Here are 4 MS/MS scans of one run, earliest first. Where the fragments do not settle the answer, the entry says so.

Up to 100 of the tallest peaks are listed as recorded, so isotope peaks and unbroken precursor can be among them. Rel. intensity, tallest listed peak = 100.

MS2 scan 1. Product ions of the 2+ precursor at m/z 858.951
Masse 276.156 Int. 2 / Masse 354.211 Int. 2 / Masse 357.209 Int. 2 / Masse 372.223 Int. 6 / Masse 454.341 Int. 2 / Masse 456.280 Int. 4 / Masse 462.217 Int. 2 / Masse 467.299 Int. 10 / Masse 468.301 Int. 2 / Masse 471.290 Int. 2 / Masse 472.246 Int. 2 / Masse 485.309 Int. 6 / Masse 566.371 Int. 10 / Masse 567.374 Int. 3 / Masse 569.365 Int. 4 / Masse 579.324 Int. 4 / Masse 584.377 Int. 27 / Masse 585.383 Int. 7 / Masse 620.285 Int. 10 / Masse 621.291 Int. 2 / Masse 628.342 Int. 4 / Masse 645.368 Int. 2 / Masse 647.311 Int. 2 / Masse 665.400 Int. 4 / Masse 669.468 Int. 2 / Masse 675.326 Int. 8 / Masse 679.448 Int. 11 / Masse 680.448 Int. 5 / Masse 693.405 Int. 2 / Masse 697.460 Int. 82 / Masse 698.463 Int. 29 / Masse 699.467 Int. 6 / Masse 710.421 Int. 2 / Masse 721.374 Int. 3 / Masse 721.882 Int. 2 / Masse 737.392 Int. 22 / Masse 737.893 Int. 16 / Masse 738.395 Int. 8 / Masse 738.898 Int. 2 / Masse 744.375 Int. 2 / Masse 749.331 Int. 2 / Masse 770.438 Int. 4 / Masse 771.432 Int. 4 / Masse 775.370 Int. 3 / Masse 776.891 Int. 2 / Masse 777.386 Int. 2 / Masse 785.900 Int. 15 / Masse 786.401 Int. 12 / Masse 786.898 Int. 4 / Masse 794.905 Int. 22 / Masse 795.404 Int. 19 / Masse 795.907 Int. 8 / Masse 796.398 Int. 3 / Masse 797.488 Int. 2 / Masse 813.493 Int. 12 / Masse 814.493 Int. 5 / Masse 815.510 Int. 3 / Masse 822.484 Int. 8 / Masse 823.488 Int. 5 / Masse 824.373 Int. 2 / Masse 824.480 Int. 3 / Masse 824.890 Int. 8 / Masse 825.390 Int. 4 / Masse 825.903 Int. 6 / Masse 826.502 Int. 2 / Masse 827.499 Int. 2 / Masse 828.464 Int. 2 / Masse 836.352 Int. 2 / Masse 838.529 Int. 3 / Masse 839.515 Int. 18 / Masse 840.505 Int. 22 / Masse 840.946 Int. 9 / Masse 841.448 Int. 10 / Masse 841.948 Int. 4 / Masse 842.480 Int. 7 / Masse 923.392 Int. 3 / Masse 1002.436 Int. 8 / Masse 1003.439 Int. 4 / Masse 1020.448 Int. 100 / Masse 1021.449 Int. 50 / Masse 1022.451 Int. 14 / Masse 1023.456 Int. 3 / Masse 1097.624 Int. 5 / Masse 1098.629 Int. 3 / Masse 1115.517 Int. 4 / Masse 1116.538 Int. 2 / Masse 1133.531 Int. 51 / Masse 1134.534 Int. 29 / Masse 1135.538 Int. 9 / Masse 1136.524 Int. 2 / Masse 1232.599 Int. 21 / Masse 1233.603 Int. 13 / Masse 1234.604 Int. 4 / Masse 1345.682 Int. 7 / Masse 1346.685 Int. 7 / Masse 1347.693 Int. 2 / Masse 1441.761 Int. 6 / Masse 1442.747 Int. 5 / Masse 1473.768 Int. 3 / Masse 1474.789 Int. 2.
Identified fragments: y2 276.156; y4 462.217; y6 620.285; y7 749.331; y8 836.352; y9 923.392; y10 1020.448; y11 1133.531; y12 1232.599; y13 1345.682; y14 1473.768; y14²⁺ 737.392; y15²⁺ 794.905; b3 372.223; b4 485.309; b5 584.377; b6 697.460; b10 1097.624; b12²⁺ 628.342; b14 1441.761; b14²⁺ 721.374; b15²⁺ 785.900; y10-H2O 1002.436; y11-H2O 1115.517; b3-H2O 354.211; b4-H2O 467.299; b5-H2O 566.371; b6-H2O 679.448; b15-H2O²⁺ 776.891; a6 669.468; int. KLVL 454.341; int. N[Deamidated]KLV 456.280; b4-H2O+i 468.301; b5-H2O+i 567.374; b5+i 585.383; y6+i 621.291; b6-H2O+i 680.448; b6+i 698.463; b6+2i 699.467; b14²⁺+i 721.882; y14²⁺+i 737.893; y14²⁺+2i 738.395; y14²⁺+3i 738.898; b15-H2O²⁺+i 777.386; b15²⁺+i 786.401; b15²⁺+2i 786.898; y15²⁺+i 795.404; y15²⁺+2i 795.907; y10-H2O+i 1003.439; y10+i 1021.449; y10+2i 1022.451; y10+3i 1023.456; b10+i 1098.629; y11+i 1134.534; y11+2i 1135.538; y12+i 1233.603; y12+2i 1234.604; y13+i 1346.685; y13+2i 1347.693
Ranking:
1. KN[Deamidated]KLVLPSSEGTGEEK, probability 0.99
Theoretical neutral mass: 1715.8941 Da
Share of listed intensity explained: 79%
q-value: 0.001
Neutral mass: 1715.887 Da
Stretches of unproven order: G11-T12, G13-E14

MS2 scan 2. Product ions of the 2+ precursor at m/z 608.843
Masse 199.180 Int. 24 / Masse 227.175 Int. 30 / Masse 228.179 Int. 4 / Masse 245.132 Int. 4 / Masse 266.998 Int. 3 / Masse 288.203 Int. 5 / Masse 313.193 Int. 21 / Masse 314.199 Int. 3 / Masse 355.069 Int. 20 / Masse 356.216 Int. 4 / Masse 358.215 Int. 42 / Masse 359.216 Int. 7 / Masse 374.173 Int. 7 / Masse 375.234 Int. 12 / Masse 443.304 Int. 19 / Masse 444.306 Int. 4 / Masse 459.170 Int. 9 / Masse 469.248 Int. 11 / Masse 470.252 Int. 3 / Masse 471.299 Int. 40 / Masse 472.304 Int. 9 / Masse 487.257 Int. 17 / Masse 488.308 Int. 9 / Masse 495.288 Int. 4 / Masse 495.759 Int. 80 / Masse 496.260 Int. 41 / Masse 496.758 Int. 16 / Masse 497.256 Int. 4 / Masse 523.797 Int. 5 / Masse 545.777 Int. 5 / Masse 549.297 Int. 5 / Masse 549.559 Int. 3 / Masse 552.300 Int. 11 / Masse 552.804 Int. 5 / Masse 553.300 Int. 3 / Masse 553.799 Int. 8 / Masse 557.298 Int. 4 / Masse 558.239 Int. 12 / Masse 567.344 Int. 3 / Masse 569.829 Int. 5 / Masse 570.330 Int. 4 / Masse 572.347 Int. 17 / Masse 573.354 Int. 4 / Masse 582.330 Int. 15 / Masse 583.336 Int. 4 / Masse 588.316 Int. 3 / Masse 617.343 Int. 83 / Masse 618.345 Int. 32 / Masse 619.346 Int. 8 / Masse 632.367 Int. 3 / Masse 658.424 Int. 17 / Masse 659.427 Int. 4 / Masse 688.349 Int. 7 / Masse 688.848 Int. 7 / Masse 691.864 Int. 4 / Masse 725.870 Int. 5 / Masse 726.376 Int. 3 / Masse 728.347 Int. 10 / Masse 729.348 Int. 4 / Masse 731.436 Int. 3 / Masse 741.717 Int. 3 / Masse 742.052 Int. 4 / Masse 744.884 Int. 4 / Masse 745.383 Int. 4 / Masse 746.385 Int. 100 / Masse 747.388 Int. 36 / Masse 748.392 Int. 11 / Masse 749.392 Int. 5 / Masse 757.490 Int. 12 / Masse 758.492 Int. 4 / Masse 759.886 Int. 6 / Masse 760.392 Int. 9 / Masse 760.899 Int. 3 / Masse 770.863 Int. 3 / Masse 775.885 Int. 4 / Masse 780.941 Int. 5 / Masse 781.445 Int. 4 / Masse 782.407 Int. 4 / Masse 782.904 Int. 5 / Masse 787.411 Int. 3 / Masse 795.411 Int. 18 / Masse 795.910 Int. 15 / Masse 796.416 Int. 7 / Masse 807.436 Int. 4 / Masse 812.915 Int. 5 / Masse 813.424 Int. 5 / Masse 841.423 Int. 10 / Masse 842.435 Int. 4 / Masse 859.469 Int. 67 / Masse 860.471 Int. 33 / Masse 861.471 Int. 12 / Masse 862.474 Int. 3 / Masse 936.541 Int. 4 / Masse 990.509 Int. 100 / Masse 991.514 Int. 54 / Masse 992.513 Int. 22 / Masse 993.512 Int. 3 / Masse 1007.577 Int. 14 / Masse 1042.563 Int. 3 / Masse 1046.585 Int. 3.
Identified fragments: y5 617.343; y6 746.385; y7 859.469; y8 990.509; y8²⁺ 495.759; y9²⁺ 552.300; b2 227.175; b3 358.215; b4 471.299; b9 1042.563; b5-H2O 582.330; a2 199.180; a4 443.304; int. LM 245.132; int. MIQ[Deamidated] 374.173; int. LMIQ[Deamidated] 487.257; b2+i 228.179; b3+i 359.216; a4+i 444.306; b4+i 472.304; y8²⁺+i 496.260; y8²⁺+2i 496.758; y8²⁺+3i 497.256; y9²⁺+i 552.804; y9²⁺+2i 553.300; b5-H2O+i 583.336; y5+i 618.345; y5+2i 619.346; y6+i 747.388; y6+2i 748.392; y6+3i 749.392; y7+i 860.471; y7+2i 861.471; y7+3i 862.474; y8+i 991.514; y8+2i 992.513; y8+3i 993.512
Ranking:
1. ILMIQ[Deamidated]PTLMR, probability 0.99
Theoretical neutral mass: 1215.6719 Da
Share of listed intensity explained: 70%
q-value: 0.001
Neutral mass: 1215.671 Da
Stretches of unproven order: P6-M9

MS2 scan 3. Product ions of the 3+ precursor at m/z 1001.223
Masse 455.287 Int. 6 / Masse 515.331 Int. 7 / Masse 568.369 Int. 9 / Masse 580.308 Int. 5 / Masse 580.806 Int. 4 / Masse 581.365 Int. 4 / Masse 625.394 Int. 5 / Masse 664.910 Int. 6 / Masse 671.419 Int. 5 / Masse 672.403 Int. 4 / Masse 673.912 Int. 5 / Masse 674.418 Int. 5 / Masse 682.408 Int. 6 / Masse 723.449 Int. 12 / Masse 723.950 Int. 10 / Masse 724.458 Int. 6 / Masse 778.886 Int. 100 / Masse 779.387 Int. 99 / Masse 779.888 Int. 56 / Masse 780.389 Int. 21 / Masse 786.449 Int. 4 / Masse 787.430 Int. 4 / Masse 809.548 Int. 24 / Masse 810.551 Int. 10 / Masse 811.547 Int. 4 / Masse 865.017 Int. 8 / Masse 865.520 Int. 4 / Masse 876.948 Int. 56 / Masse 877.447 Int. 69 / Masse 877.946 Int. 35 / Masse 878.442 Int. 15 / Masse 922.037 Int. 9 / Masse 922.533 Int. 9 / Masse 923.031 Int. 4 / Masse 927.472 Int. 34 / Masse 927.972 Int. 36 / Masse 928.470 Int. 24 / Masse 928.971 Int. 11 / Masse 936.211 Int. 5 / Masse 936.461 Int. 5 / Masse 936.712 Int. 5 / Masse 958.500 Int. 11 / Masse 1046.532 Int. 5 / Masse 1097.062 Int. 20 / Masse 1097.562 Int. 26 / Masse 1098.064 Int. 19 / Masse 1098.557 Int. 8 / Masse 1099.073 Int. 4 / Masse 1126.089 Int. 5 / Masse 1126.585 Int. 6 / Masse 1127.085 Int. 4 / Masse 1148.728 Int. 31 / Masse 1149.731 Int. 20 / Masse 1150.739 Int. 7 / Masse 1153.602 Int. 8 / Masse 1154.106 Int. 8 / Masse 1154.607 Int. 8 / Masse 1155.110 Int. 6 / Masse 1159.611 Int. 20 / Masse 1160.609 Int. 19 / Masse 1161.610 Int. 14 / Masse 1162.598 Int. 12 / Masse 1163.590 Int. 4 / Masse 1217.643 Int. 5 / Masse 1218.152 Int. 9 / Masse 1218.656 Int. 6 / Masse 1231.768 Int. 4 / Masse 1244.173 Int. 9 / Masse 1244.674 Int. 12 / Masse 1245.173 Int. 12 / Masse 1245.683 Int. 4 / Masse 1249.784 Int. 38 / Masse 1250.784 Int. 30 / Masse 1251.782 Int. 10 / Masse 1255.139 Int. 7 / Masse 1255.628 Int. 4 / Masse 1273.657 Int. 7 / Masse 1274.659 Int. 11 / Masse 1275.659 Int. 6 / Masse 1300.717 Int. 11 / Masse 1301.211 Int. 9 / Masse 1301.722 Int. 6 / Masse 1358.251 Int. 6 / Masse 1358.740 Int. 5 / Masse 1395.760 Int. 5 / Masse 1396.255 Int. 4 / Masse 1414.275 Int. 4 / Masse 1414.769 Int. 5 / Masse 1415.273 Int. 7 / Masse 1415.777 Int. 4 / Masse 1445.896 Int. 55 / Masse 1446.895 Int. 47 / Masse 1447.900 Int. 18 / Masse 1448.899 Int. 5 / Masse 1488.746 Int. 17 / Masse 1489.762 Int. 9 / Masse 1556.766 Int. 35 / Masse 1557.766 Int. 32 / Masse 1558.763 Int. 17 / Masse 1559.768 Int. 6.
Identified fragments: y4 515.331; y6 671.419; y7 786.449; y10 1159.611; y10²⁺ 580.308; y11 1273.657; y14 1556.766; y14²⁺ 778.886; y16²⁺ 876.948; y17²⁺ 927.472; y20²⁺ 1097.062; y21²⁺ 1153.602; y22²⁺ 1217.643; b4 455.287; b5 568.369; b7 809.548; b10 1148.728; b11 1249.784; b11²⁺ 625.394; b12²⁺ 673.912; b13 1445.896; b13²⁺ 723.449; b16²⁺ 865.017; b17²⁺ 922.037; b23²⁺ 1244.173; b24²⁺ 1300.717; b26²⁺ 1414.275; b11-H2O 1231.768; b12-H2O²⁺ 664.910; y10²⁺+i 580.806; b12²⁺+i 674.418; b13²⁺+i 723.950; b13²⁺+2i 724.458; y14²⁺+i 779.387; y14²⁺+2i 779.888; y14²⁺+3i 780.389; b7+i 810.551; b7+2i 811.547; b16²⁺+i 865.520; y16²⁺+i 877.447; y16²⁺+2i 877.946; y16²⁺+3i 878.442; b17²⁺+i 922.533; b17²⁺+2i 923.031; y17²⁺+i 927.972; y17²⁺+2i 928.470; y17²⁺+3i 928.971; y20²⁺+i 1097.562; y20²⁺+2i 1098.064; y20²⁺+3i 1098.557; b10+i 1149.731; b10+2i 1150.739; y21²⁺+i 1154.106; y21²⁺+2i 1154.607; y21²⁺+3i 1155.110; y10+i 1160.609; y10+2i 1161.610; y22²⁺+i 1218.152; y22²⁺+2i 1218.656; b23²⁺+i 1244.674; b23²⁺+2i 1245.173; b23²⁺+3i 1245.683; b11+i 1250.784; b11+2i 1251.782; y11+i 1274.659; y11+2i 1275.659; b24²⁺+i 1301.211; b24²⁺+2i 1301.722; b26²⁺+i 1414.769; b26²⁺+2i 1415.273; b26²⁺+3i 1415.777; b13+i 1446.895; b13+2i 1447.900; b13+3i 1448.899; y14+i 1557.766; y14+2i 1558.763; y14+3i 1559.768
Ranking:
1. VIEIIKLPEITPVPN[Deamidated]ANPFQ[Deamidated]DGVINLR, probability 0.45
2. VIEIIKLPEITPVPNAN[Deamidated]PFQ[Deamidated]DGVINLR, probability 0.40
Neutral mass: 3000.647 Da

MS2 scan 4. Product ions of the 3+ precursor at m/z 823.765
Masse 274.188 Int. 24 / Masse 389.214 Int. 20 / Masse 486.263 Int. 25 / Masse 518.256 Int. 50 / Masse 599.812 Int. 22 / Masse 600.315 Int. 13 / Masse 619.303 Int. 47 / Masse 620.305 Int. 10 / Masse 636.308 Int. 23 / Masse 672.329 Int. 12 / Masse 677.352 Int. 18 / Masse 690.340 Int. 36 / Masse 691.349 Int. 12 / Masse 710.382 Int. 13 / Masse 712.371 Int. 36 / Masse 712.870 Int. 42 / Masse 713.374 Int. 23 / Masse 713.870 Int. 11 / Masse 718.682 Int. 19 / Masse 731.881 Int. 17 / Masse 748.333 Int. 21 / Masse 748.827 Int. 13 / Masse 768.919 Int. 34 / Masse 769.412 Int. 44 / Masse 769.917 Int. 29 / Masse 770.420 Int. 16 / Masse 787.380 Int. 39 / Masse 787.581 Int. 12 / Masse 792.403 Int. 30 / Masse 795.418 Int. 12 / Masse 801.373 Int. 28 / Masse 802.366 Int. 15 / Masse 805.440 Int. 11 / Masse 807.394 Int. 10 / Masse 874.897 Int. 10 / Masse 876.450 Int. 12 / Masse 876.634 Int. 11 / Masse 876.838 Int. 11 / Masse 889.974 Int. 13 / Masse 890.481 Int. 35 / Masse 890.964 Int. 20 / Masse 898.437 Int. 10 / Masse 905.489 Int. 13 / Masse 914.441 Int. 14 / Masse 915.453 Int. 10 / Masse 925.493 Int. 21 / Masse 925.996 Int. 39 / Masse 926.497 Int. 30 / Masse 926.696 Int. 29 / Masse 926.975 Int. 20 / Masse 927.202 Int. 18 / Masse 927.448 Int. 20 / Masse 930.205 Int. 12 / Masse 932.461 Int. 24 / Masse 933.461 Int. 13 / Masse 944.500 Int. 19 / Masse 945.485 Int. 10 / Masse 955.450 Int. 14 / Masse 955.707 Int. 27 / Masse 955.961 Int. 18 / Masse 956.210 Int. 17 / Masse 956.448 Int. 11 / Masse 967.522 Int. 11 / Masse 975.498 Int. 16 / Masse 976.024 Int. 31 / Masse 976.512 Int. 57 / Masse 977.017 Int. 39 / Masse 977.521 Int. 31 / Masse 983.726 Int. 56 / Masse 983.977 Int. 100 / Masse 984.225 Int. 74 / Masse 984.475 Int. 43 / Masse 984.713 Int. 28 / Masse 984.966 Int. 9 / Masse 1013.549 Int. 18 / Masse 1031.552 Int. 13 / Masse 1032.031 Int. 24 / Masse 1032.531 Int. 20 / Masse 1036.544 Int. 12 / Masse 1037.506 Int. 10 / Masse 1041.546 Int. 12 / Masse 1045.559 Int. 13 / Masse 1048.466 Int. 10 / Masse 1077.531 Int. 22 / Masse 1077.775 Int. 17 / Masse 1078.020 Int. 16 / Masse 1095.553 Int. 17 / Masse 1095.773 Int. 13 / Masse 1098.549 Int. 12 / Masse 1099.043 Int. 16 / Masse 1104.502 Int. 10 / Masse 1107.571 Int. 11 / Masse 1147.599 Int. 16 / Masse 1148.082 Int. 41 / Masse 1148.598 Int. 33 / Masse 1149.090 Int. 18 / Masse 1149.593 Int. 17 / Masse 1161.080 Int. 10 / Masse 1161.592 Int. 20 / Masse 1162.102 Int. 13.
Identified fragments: y2 274.188; y3 389.214; y4 518.256; y5 619.303; y6 690.340; y8 932.461; y9 1045.559; y6-H2O 672.329; y7-H2O 801.373; y7-NH3 802.366; y8-H2O 914.441; y5+i 620.305; y6+i 691.349; y8+i 933.461
Ranking:
1. ALVLNLEEN[Deamidated]EVGAALLEATEDVR, probability 0.50
2. ALVLN[Deamidated]LEENEVGAALLEATEDVR, probability 0.25
3. ALVLNLEENEVGAALLEATEDVR as its M+1 isotope, probability 0.10
Neutral mass: 2468.273 Da

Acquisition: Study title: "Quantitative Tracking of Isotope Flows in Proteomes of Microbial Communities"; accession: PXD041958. Chemoautotrophic acid mine drainage biofilms grown in laboratory bioreactors with (15NH4)2SO4 as nitrogen source; whole-cell protein extract digested and analysed by LC-MS/MS on an LTQ Orbitrap Velos with Orbitrap MS2. Recorded for this sample: organism: acid mine drainage microbial community; material: biofilm; time: time point 0; setting: laboratory bioreactor, 40 °C, aerobic. Digestion was done with trypsin. The instrument was LTQ Orbitrap Velos, and the fragmentation method was CID.